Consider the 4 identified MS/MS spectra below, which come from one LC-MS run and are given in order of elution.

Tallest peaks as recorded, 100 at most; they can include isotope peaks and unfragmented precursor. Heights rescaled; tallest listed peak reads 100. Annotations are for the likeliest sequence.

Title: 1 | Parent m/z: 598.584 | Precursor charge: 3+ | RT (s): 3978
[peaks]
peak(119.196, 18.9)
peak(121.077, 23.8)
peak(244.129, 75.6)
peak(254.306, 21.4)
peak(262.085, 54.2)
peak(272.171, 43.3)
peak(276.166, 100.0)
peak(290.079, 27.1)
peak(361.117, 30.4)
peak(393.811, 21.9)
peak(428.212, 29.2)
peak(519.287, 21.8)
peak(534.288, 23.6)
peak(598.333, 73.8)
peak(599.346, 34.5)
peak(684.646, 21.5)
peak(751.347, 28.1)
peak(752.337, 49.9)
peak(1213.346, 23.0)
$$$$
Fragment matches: 276.166 y2+; 244.129 internal DK; 262.085 a2+; 752.337 y13++; 361.117 b3+; 290.079 b2+; 519.287 y4+
Best match: C[+57.0215]EAC[+57.0215]GSSM[+15.9949]IFDKDTR isolated at M+1
Match probability: 85%
Not ruled out: none
Elemental formula: C70H113N21O28S3 | Backbone bonds with an ion: 4 of 14 | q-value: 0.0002

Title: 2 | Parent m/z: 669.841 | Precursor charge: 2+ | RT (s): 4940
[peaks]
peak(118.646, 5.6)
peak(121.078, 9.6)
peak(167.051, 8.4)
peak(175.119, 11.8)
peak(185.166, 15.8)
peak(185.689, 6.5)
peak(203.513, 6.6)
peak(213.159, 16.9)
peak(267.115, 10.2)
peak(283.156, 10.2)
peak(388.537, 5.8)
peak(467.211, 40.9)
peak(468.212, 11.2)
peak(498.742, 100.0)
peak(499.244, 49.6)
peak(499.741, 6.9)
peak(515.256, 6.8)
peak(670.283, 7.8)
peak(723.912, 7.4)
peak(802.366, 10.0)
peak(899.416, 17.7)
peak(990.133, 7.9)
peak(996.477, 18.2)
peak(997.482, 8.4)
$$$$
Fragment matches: 498.742 y10++; 499.244 y10++ isotope; 996.477 y10+; 899.416 y9+; 213.159 b2+; 185.166 a2+; 175.119 y1+; 802.366 y8+; 997.482 y10+ isotope; 499.741 y10++ 2nd isotope; 515.256 y5+
Best match: VLEPPSEAAPGDR isolated at M+1
Match probability: 99%
Not ruled out: none
Elemental formula: C57H92N16O21 | Backbone bonds with an ion: 6 of 12 | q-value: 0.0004

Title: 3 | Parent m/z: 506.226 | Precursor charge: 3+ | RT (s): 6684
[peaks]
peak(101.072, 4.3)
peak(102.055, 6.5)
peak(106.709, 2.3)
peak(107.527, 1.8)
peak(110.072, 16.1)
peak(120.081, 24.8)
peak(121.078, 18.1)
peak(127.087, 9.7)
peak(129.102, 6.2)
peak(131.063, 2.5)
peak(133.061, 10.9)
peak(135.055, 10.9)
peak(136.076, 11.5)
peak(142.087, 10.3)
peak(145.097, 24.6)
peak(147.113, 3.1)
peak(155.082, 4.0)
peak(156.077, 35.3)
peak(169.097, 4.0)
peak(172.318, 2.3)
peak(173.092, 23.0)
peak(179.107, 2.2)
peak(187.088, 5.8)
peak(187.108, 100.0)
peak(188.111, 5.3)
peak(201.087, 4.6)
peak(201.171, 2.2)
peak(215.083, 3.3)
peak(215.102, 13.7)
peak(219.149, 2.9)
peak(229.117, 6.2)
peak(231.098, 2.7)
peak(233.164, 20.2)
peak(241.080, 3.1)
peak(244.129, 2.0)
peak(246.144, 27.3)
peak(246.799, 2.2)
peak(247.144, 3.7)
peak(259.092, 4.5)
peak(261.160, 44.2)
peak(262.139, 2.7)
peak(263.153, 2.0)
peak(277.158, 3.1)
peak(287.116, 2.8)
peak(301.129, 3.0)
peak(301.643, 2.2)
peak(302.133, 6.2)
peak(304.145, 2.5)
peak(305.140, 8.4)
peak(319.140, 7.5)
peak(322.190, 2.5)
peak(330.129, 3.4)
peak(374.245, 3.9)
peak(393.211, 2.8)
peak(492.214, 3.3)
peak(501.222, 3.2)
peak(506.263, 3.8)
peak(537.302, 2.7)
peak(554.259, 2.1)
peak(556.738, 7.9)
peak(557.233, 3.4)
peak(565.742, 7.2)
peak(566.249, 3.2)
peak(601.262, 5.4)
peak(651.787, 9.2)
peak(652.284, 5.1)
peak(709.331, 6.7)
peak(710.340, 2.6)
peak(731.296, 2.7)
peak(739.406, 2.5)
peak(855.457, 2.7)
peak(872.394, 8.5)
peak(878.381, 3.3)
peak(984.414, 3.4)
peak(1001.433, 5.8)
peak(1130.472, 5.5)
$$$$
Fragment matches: 187.108 a2+; 156.077 y1+; 120.081 imm(F); 145.097 internal TA-CO; 173.092 internal TA; 110.072 imm(H); 215.102 b2+; 136.076 imm(Y); 651.787 y10++; 872.394 y6+; 556.738 y8-H2O++; 319.140 y2+; 565.742 y8++; 709.331 y5+; 102.055 imm(E); 302.133 internal TAE; 1001.433 y7+; 1130.472 y8+; 601.262 y9++; 188.111 a2+ isotope; 652.284 y10++ isotope; 201.087 internal AE; 259.092 internal EE; 155.082 internal TA-H2O; 330.129 internal AEE; 984.414 y7-NH3+; 492.214 y7-H2O++; 501.222 y7++; 566.249 y8++ isotope; 241.080 internal EE-H2O; 301.129 y2-H2O+; 231.098 internal EE-CO; 710.340 y5+ isotope; 554.259 internal YDKF; 244.129 internal DK
Best match: DVTAEEYDKFYH
Match probability: 99%
Not ruled out: none
Elemental formula: C69H93N15O24 | Backbone bonds with an ion: 8 of 11 | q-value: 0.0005

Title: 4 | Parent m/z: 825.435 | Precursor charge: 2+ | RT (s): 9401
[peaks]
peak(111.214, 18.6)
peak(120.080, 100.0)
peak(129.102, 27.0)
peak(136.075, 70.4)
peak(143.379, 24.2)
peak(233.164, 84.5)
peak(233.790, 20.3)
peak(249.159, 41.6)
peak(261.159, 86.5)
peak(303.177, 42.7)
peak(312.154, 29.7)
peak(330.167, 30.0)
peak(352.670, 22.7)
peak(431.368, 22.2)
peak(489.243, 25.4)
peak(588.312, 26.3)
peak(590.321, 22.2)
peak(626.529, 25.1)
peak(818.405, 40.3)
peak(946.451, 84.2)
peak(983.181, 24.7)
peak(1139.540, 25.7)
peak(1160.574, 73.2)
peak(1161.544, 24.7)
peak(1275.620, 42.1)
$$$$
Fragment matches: 120.080 imm(F); 261.159 b2+; 233.164 a2+; 946.451 y8+; 303.177 y2+; 1275.620 y11+; 818.405 y7+; 330.167 internal LDT; 312.154 internal LDT-H2O; 588.312 y5+; 489.243 y4+; 590.321 b5+
Best match: LFLDTLQETVGEQR isolated at M+1
Match probability: 99%
Not ruled out: none
Elemental formula: C72H117N19O25 | Backbone bonds with an ion: 8 of 13 | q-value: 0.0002

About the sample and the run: Species sampled: Physcomitrium patens. Sample details: material: protonema; treatment: high light; time: 1 h; mixed genotypes: wild type background (plastid roGFP2 sensor line) and gr1 knockout. Proteins were digested with trypsin. Fragmentation by HCD; spectra measured on Q Exactive.